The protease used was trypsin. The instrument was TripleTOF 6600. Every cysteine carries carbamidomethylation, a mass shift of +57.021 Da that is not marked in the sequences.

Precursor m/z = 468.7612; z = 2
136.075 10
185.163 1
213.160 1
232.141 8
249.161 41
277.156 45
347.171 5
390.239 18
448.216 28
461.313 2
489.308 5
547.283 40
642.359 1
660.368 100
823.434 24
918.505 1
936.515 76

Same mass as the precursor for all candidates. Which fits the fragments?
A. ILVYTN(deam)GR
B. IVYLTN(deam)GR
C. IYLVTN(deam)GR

Pick C, IYLVTN(deam)GR. In terms of matched b and y ions, the counts are 5 for A, 6 for B and 9 for C.

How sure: high
What each peak is:
  232.141 y2
  347.171 y3
  448.216 y4
  547.283 y5
  660.368 y6
  823.434 y7
  277.156 b2
  390.239 b3
  489.308 b4
  642.359 y6-H2O
  249.161 a2
  461.313 a4
  936.515 parent
  213.160 int(LV)
  136.075 imm Y